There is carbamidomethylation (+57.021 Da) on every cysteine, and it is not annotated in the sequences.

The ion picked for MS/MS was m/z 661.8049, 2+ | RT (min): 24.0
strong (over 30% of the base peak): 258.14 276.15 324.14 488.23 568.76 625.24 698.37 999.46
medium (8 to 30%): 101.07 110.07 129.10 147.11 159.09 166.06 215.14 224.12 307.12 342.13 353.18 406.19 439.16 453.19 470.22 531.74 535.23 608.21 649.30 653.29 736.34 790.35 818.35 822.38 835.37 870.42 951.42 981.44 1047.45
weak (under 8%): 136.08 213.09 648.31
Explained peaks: 147.11 = y1 +K, 276.15 = y2 +E, 488.23 = y4 +PD, 698.37 = y6 +PL, 870.42 = y8 +GD, 999.46 = y9 +E, 568.76 = y10²⁺ +H, 324.14 = b2 +WH, 453.19 = b3 +E, 625.24 = b5 +GD, 835.37 = b7 +PL, 1047.45 = b9 +PD, 129.10 = y1-H2O, 258.14 = y2-H2O, 470.22 = y4-H2O, 981.44 = y9-H2O, 653.29 = precursor-NH3²⁺, 213.09 = int. DP, 342.13 = int. PDE, 439.16 = int. HEGD, 110.07 = immonium H, 159.09 = immonium W
Proposed sequence: WHEGDPLPDEK (0.99)
Modified residues: none
Formula: C59H83N15O20
Theoretical neutral mass: 1321.5939 Da
Bond coverage: 7 of 10
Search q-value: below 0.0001
Protein: Glycogen [starch] synthase (SMACR_06646, A0A8S8ZZL8)
Position in protein: 397-407
Protein's organism: Sordaria macrospora

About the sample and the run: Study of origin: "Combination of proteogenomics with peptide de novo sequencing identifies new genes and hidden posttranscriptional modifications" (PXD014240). This sample is of Sordaria macrospora origin. Conditions of this sample: strain: R19027 (wild type); genotype: wild type; genome: PRJNA391581; material: mycelium; time: 7 days; medium: BMM liquid medium; method: trypsin digestion, pH 8. The digesting enzyme was trypsin.